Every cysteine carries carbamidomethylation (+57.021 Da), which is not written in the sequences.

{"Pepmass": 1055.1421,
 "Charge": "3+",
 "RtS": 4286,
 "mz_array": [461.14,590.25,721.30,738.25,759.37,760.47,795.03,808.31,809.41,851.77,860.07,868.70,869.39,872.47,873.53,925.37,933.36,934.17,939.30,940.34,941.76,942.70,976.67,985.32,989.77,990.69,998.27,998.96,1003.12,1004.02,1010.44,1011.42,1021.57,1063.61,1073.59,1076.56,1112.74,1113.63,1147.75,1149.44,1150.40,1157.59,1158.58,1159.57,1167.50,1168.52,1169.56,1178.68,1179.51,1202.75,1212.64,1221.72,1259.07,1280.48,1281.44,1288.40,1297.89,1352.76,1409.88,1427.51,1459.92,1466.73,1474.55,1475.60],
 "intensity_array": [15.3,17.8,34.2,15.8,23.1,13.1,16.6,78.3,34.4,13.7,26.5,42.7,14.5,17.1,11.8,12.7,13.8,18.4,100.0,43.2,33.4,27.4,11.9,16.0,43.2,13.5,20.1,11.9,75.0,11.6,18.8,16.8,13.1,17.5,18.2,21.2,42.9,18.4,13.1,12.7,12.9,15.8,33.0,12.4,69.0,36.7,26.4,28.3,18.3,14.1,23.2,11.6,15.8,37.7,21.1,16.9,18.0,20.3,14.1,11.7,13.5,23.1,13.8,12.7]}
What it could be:
1) FPLYN(deam)LGFGHNVDFNFLEVMSMENN(deam)GR	80%
2) FPLYN(deam)LGFGHNVDFNFLEVMSMEN(deam)NGR	10%
3) FPLYNLGFGHN(deam)VDFNFLEVMSMENN(deam)GR	5%
The doubt is over which residue is modified.
Source protein: Inter-alpha-trypsin inhibitor heavy chain H1 (ITIH1, P19827)
Explained peaks (first sequence): 461.14 (y4+), 590.25 (y5+), 721.30 (y6+), 738.25 (b13++), 808.31 (y7+), 809.41 (y7+ iso1), 860.07 (b15-H2O++), 868.70 (b15++), 939.30 (y8+), 940.34 (y8+ iso1), 998.96 (b17++), 1010.44 (b9+), 1063.61 (b18++), 1112.74 (b19++), 1149.44 (y10-H2O+), 1150.40 (y10-NH3+), 1167.50 (y10+), 1168.52 (y10+ iso1), 1178.68 (b20++), 1280.48 (y11+), 1281.44 (y11+ iso1), 1427.51 (y12+), 1466.73 (b25++)

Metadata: The sample is from Homo sapiens. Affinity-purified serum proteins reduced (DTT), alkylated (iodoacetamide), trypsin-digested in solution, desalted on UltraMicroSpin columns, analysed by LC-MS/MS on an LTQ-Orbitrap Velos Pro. Protease used: trypsin. MS2 spectra: CID, acquired on LTQ Orbitrap Velos. Fragments were measured at unit resolution, so match them within 0.5 m/z.